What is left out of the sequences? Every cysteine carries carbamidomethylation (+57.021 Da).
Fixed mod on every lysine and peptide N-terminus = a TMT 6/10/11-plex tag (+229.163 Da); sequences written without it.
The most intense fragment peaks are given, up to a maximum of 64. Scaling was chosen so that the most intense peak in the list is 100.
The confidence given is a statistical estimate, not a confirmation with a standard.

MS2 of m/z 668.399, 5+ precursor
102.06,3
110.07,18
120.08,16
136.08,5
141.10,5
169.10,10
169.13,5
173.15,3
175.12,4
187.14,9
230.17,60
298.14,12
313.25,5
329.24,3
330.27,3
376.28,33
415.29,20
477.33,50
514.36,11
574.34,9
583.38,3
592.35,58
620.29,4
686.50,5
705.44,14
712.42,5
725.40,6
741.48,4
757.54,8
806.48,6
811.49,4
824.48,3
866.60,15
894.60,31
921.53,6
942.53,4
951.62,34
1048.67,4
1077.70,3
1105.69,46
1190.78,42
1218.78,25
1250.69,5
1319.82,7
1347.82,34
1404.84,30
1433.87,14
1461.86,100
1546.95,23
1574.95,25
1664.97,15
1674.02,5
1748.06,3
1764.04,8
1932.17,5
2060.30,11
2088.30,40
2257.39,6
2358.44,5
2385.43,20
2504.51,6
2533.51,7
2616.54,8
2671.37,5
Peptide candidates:
* VKAHGPGLEGGLVGKPAEFTIDTK: confident, 99%
Molecular formula: C141[13C]16H257N33[15N]4O41
Calculated mass: 3336.9581 Da
Source protein: Filamin-B (FLNB, O75369)
Protein positions: 1043-1066
Organism: Homo sapiens
Marked peaks:
102.06,3 (imm E)
110.07,18 (imm H)
120.08,16 (imm F)
136.08,5 (unknown)
141.10,5 (int PA-CO)
169.10,10 (int PA)
169.13,5 (unknown)
173.15,3 (unknown)
175.12,4 (unknown)
187.14,9 (unknown)
230.17,60 (tag ion)
298.14,12 (int PAE)
313.25,5 (unknown)
329.24,3 (b1)
330.27,3 (unknown)
376.28,33 (y1)
415.29,20 (int GK)
477.33,50 (y2)
514.36,11 (int VGK)
574.34,9 (y3-H2O)
583.38,3 (int GKPA)
592.35,58 (y3)
620.29,4 (unknown)
686.50,5 (b2)
705.44,14 (y4)
712.42,5 (unknown)
725.40,6 (unknown)
741.48,4 (unknown)
757.54,8 (b3)
806.48,6 (y5)
811.49,4 (unknown)
824.48,3 (y11-NH3(2+))
866.60,15 (a4)
894.60,31 (b4)
921.53,6 (unknown)
942.53,4 (unknown)
951.62,34 (b5)
1048.67,4 (b6)
1077.70,3 (a7)
1105.69,46 (b7)
1190.78,42 (a8)
1218.78,25 (b8)
1250.69,5 (y9)
1319.82,7 (a9)
1347.82,34 (b9)
1404.84,30 (b10)
1433.87,14 (a11)
1461.86,100 (b11)
1546.95,23 (a12)
1574.95,25 (b12)
1664.97,15 (y11)
1674.02,5 (b13)
1748.06,3 (unknown)
1764.04,8 (y12)
1932.17,5 (unknown)
2060.30,11 (a15)
2088.30,40 (b15)
2257.39,6 (unknown)
2358.44,5 (unknown)
2385.43,20 (b18)
2504.51,6 (unknown)
2533.51,7 (unknown)
2616.54,8 (b20-NH3)
2671.37,5 (unknown)

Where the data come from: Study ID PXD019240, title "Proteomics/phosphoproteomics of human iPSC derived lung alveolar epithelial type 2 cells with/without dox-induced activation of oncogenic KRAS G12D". The sample comes from Homo sapiens. The proteins underwent trypsin digestion. Spectrometer: Q Exactive HF-X. Peaks come from MaxQuant's processed lists, in which most multiply charged fragments are given as 1+.